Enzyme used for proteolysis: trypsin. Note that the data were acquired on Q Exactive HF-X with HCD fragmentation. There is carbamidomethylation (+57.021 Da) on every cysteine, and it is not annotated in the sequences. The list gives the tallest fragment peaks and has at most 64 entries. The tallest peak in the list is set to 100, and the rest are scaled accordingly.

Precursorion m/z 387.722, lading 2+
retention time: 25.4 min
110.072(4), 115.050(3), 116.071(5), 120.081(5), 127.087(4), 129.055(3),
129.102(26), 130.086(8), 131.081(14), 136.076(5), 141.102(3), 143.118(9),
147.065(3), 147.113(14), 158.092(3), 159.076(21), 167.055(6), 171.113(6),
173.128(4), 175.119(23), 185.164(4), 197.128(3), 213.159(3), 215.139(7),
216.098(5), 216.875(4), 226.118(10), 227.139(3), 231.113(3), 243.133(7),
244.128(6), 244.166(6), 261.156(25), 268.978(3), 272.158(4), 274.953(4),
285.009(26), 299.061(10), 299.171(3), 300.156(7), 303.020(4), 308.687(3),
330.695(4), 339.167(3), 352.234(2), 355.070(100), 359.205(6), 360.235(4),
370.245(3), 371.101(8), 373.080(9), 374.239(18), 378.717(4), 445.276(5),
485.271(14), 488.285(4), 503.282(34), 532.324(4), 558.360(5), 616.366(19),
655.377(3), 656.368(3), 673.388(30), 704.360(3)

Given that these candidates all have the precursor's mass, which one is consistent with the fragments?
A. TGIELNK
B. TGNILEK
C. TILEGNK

Pick A, TGIELNK. Compare the matched b and y ions: 9 for A, 5 for B and 4 for C.

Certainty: almost certain, 99%
Matched peaks:
| m/z | ion |
|---|---|
| 147.113 | y1 |
| 261.156 | y2 |
| 374.239 | y3 |
| 503.282 | y4 |
| 616.366 | y5 |
| 308.687 | y5++ |
| 673.388 | y6 |
| 159.076 | b2 |
| 272.158 | b3 |
| 129.102 | y1-H2O |
| 130.086 | y1-NH3 |
| 244.128 | y2-NH3 |
| 485.271 | y4-H2O |
| 655.377 | y6-H2O |
| 131.081 | a2 |
| 244.166 | a3 |
| 378.717 | precursor-H2O++ |
| 300.156 | internal GIE |